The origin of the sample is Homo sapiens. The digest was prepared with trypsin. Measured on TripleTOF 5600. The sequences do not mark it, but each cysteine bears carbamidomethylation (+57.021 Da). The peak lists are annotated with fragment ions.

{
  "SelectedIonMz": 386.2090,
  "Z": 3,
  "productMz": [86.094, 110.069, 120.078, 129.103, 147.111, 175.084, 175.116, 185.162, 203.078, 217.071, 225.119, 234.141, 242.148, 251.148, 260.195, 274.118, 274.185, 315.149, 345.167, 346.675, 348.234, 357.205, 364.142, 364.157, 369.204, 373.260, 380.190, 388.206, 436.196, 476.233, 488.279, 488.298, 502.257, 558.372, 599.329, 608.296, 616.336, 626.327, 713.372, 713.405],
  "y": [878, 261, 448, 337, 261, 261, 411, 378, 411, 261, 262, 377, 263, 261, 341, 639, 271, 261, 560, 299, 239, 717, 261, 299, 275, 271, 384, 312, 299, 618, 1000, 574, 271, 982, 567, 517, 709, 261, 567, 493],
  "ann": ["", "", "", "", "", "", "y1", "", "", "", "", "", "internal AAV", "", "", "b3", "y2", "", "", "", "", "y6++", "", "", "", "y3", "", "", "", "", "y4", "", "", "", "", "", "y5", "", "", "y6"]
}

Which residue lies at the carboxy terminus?
R, that is, arginine.

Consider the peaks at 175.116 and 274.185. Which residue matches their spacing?
The gap amounts to 99.069; the matching residue is valine (V) at residue mass 99.068.

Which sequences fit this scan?
AMAAVPQDVVR
Assignment confidence: 99%

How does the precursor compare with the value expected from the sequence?
The error is -1.6 ppm, given a calculated m/z of 386.2096.

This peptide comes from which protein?
BOS complex subunit NCLN (NCLN, Q969V3), residues 115 to 125.

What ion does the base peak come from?
The peak at m/z 488.279 is the ion y4, which here means the last 4 residues (DVVR), charge 1+.